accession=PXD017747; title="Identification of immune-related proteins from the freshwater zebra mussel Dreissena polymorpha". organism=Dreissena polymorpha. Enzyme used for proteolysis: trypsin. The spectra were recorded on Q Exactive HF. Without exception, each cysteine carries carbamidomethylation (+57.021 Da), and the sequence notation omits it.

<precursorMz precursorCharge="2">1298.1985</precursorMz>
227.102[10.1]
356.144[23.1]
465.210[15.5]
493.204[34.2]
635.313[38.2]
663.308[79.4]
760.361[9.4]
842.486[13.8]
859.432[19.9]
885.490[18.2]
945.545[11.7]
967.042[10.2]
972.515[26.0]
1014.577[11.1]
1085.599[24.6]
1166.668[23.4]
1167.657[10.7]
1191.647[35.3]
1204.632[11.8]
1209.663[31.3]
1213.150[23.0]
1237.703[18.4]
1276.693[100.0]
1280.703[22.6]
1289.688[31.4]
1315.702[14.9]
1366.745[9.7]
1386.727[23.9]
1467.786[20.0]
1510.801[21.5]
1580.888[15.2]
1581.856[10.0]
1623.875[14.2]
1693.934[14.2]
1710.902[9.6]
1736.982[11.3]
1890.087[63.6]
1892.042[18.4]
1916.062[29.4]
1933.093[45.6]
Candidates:
* VAPEEHPVLLTEAPLNPK(carb)ANREK	40%
Neutral mass: 2594.382 Da
Assignments:
227.102[10.1] PE internal
356.144[23.1] PEE internal
465.210[15.5] none
493.204[34.2] PEEH internal
635.313[38.2] a6
663.308[79.4] b6
760.361[9.4] b7
842.486[13.8] none
859.432[19.9] b8
885.490[18.2] y7
945.545[11.7] none
967.042[10.2] y17^2
972.515[26.0] b9
1014.577[11.1] none
1085.599[24.6] b10
1166.668[23.4] none
1167.657[10.7] none
1191.647[35.3] y10-H2O
1204.632[11.8] y21-NH3^2
1209.663[31.3] y10
1213.150[23.0] y21^2
1237.703[18.4] none
1276.693[100.0] none
1280.703[22.6] y11
1289.688[31.4] precursor-NH3^2
1315.702[14.9] b12
1366.745[9.7] none
1386.727[23.9] b13
1467.786[20.0] none
1510.801[21.5] y13
1580.888[15.2] none
1581.856[10.0] none
1623.875[14.2] y14
1693.934[14.2] none
1710.902[9.6] b16
1736.982[11.3] y15
1890.087[63.6] none
1892.042[18.4] none
1916.062[29.4] y17-NH3
1933.093[45.6] y17